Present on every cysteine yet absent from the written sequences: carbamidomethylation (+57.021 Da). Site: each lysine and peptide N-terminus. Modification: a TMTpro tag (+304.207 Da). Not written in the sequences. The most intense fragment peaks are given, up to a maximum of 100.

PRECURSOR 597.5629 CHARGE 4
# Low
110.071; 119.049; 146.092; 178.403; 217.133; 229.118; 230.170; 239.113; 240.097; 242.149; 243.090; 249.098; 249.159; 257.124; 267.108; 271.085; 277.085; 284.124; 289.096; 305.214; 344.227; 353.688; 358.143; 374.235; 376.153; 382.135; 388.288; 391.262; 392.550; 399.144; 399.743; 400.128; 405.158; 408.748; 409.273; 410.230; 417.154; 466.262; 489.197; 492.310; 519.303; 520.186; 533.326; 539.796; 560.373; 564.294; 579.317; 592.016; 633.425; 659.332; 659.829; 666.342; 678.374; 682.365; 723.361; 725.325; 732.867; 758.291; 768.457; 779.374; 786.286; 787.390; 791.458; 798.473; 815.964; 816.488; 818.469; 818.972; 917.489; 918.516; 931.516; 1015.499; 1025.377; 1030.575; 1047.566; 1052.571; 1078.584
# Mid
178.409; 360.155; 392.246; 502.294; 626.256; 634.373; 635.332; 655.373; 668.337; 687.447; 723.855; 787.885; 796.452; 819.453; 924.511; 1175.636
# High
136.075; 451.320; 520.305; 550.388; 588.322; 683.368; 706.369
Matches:
  SQYLQQCPFDEHVK - very high, 99%
Modified residues: only the fixed ones; Intensity explained: 70%; Cleavages seen: 13 of 13; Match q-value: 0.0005; From protein: Albumin (ALB, P02769); Species: Bos taurus; Precursor neutral mass: 2386.222 Da; Termini: one end was not made by the enzyme
Peak annotations: 683.368 (b3), 520.305 (b2), 136.075 (imm. Y), 451.320 (y1), 588.322 (y7++), 550.388 (y2), 796.452 (b4), 655.373 (a3), 687.447 (y3), 787.885 (y10-NH3++), 668.337 (y8++), 392.246 (b1), 360.155 (int. PFD), 723.855 (y9-NH3++), 1175.636 (y7), 924.511 (b5), 626.256 (int. PFDEH), 502.294 (b2-H2O), 344.227 (y3++), 466.262 (y5++), 492.310 (a2), 489.197 (int. PFDE), 816.488 (y4), 931.516 (y5), 305.214 (intact tag), 539.796 (y6++), 723.361 (y9-H2O++), 725.325 (int. PFDEHV), 408.748 (y4++), 110.071 (imm. H), 659.829 (y8-NH3++), 787.390 (y10-H2O++), 257.124 (int. QQ), 768.457 (a4), 289.096 (int. QC), 239.113 (int. EH-CO), 242.149 (int. LQ), 267.108 (int. EH), 659.332 (y8-H2O++), 579.317 (y7-H2O++), 1078.584 (y6), 798.473 (y4-H2O), 520.186 (int. CPFD), 417.154 (int. QQC), 392.550 (y7+++), 666.342 (b3-NH3), 405.158 (int. CPF), 382.135 (int. DEH), 249.098 (int. EH-H2O), 399.743 (y4-H2O++), 1052.571 (b6)

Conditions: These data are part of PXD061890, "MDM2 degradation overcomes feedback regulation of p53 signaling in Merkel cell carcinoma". This one is from Homo sapiens. Cleaved with trypsin. Acquisition: HCD on Orbitrap Fusion Lumos.